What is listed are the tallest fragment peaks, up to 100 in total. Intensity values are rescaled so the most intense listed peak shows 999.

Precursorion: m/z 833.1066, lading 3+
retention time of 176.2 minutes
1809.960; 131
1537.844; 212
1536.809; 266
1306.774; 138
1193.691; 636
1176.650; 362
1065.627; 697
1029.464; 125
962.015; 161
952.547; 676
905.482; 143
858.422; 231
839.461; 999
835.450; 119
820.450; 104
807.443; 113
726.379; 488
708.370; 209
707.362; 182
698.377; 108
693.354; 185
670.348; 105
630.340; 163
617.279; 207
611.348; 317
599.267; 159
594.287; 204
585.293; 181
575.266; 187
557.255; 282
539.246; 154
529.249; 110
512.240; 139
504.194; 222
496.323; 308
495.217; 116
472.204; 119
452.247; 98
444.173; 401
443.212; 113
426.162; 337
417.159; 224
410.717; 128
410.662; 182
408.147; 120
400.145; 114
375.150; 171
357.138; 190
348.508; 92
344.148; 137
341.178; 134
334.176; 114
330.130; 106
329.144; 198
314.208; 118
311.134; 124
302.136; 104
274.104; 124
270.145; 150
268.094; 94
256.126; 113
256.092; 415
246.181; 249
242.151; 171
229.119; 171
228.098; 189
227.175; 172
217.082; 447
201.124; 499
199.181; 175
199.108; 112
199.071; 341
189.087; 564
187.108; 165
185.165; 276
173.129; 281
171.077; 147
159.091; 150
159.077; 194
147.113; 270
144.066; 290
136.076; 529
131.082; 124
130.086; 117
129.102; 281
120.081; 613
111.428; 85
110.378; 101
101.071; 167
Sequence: DTGTSILSSVDDIQLLLDDHIVK (99%)
Monoisotopic mass: 2496.2959 Da
Bonds covered: 16 of 22
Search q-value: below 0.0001
Residues whose order the peaks leave open: D1-T2, S5-I6, S8-V10, H20-I21
Explained peaks:
ion	m/z
imm Q	101.071
y1-H2O	129.102
y1-NH3	130.086
internal-TG-CO	131.082
y1	147.113
internal-TG	159.077
internal-SI-CO	173.129
internal-SV	187.108
a2	189.087
b2-H2O	199.071
internal-IL-CO	199.181
internal-SI	201.124
b2	217.082
internal-IL	227.175
internal-DI	229.119
internal-IQ	242.151
y2	246.181
b3-H2O	256.092
b3	274.104
internal-SVD	302.136
internal-SIL	314.208
internal-VDD	330.130
b4-H2O	357.138
b4	375.150
internal-SVDD	417.159
internal-VDDI	443.212
b5-H2O	444.173
internal-DDIQ	472.204
y4	496.323
b6-H2O	557.255
b6	575.266
y5	611.348
b7-H2O	670.348
y6-H2O	708.370
y6	726.379
y7	839.461
y16++	905.482
y8	952.547
y17++	962.015
y9	1065.627
y10-NH3	1176.650
y10	1193.691
y11	1306.774
y13	1536.809
y16	1809.960

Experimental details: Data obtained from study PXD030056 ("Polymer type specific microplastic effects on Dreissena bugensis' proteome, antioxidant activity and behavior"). Source species: Dreissena rostriformis bugensis. Experimental condition: material: digestive gland. Enzyme used for proteolysis: trypsin. The peptides were measured on Q Exactive HF-X.